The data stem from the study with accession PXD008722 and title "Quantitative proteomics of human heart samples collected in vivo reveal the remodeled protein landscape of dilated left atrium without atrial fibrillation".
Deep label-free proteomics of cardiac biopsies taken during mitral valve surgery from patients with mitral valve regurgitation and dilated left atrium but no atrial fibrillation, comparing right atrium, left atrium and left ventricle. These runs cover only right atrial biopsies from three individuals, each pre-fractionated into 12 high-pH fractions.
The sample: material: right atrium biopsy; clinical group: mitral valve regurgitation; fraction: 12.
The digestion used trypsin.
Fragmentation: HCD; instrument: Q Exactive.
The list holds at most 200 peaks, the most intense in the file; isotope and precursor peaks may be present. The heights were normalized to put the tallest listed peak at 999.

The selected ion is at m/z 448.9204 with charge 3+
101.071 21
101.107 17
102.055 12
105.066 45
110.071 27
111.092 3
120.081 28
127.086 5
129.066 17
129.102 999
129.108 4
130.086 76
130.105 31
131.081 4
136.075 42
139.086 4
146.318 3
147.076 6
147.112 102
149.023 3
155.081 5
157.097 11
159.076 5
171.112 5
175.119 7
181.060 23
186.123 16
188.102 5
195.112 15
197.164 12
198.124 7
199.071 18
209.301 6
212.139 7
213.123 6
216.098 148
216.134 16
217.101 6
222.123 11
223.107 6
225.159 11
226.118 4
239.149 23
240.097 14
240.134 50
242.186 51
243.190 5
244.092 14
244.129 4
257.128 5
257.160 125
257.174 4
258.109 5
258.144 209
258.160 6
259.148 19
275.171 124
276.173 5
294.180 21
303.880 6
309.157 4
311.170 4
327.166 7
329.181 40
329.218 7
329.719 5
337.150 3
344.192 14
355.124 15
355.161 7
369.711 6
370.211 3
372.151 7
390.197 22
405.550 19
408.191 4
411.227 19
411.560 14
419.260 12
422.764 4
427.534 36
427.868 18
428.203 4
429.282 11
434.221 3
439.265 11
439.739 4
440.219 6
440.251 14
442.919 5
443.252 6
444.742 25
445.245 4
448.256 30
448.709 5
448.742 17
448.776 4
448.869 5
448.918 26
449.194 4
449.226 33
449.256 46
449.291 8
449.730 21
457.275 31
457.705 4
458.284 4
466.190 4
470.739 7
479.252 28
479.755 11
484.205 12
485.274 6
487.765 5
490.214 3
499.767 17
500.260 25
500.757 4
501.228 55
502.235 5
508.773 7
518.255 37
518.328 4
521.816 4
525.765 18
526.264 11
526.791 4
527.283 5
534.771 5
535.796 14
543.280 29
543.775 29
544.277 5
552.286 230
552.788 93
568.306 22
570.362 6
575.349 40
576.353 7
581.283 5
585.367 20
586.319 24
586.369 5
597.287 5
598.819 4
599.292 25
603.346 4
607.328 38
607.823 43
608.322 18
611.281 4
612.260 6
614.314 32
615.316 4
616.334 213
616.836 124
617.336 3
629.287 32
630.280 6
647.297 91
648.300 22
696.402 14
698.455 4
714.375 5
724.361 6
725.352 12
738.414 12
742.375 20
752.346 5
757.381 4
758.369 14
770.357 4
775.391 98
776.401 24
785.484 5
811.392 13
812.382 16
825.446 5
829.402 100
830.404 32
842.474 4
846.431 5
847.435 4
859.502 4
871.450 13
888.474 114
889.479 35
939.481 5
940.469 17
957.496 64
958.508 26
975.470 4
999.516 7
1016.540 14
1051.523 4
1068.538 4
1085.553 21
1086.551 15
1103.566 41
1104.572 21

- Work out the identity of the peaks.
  [(147.112, "y1"), (275.171, "y2"), (390.197, "y3"), (518.255, "y4"), (647.297, "y5"), (775.391, "y6"), (888.474, "y7"), (444.742, "y7^2"), (1016.540, "y8"), (508.773, "y8^2"), (1103.566, "y9"), (552.286, "y9^2"), (616.334, "y10^2"), (411.227, "y10^3"), (242.186, "b2"), (329.218, "b3"), (457.275, "b4"), (570.362, "b5"), (698.455, "b6"), (535.796, "b9^2"), (129.102, "y1-H2O"), (130.086, "y1-NH3"), (257.160, "y2-H2O"), (258.144, "y2-NH3"), (501.228, "y4-NH3"), (629.287, "y5-H2O"), (757.381, "y6-H2O"), (758.369, "y6-NH3"), (871.450, "y7-NH3"), (999.516, "y8-NH3"), (499.767, "y8-H2O^2"), (500.260, "y8-NH3^2"), (1085.553, "y9-H2O"), (543.280, "y9-H2O^2"), (543.775, "y9-NH3^2"), (607.328, "y10-H2O^2"), (607.823, "y10-NH3^2"), (225.159, "b2-NH3"), (439.265, "b4-H2O"), (440.251, "b4-NH3"), (526.791, "b9-H2O^2"), (527.283, "b9-NH3^2"), (429.282, "a4"), (442.919, "precursor-H2O^3"), (448.918, "precursor^3"), (188.102, "internal SQ-CO"), (198.124, "internal KS-H2O"), (216.098, "internal SQ"), (216.134, "internal KS"), (240.097, "internal EQ-H2O"), (244.092, "internal QD"), (258.109, "internal EQ"), (311.170, "internal SQL-H2O"), (329.181, "internal SQL"), (344.192, "internal KSQ"), (372.151, "internal QDQ"), (101.071, "immonium Q"), (101.107, "immonium K"), (102.055, "immonium E"), (130.105, "y1-H2O 13C"), (217.101, "internal SQ 13C"), (243.190, "b2 13C"), (259.148, "y2-NH3 13C"), (276.173, "y2 13C"), (411.560, "y10^3 13C"), (443.252, "precursor-H2O^3 13C"), (445.245, "y7^2 13C"), (500.757, "y8-NH3^2 13C"), (502.235, "y4-NH3 13C"), (544.277, "y9-NH3^2 13C"), (552.788, "y9^2 13C"), (608.322, "y10-NH3^2 13C"), (616.836, "y10^2 13C"), (617.336, "y10^2 13C2"), (648.300, "y5 13C"), (776.401, "y6 13C"), (889.479, "y7 13C"), (1086.551, "y9-H2O 13C"), (1104.572, "y9 13C")]

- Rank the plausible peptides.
  #1 IKSQLKEQDQK	confident